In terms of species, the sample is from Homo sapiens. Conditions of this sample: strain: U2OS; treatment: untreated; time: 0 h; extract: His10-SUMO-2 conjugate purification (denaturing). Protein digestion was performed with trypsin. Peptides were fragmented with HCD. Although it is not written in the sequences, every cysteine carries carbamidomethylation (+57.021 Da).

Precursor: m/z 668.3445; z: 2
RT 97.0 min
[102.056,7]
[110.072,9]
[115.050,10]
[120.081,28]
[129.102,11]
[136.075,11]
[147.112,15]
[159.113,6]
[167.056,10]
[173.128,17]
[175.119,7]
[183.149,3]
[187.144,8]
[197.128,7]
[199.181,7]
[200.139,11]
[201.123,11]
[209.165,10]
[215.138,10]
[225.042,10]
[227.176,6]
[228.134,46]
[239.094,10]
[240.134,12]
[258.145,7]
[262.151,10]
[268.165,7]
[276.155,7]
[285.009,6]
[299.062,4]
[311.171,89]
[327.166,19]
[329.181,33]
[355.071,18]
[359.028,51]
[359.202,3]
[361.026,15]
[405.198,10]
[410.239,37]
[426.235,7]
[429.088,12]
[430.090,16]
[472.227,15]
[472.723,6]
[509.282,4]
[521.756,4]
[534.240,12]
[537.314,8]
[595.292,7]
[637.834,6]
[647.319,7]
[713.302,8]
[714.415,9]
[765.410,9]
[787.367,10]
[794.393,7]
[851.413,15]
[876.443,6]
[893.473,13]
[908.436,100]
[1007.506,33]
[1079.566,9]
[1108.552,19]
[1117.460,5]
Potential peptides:
1. (carb)-ALTVGGFIEEEK - very high
Source protein: RNA-binding protein 27 (RBM27, Q9P2N5) | Location: 977-988 | Taxon: Homo sapiens | Neutral mass: 1334.674 Da | Stretches of unproven order: none
Peak assignments: immonium E 102.056, b1 115.050, immonium F 120.081, y1-H2O 129.102, y1 147.112, int TV-CO 173.128, int LT-CO 187.144, int LT-H2O 197.128, a2 200.139, int TV 201.123, int LT 215.138, b2 228.134, y2-H2O 258.145, y2 276.155, b3-H2O 311.171, b3 329.181, y3 405.198, b4-H2O 410.239, y4 534.240, y5 647.319, y6 794.393, y7 851.413, y8 908.436, y9 1007.506, y10 1108.552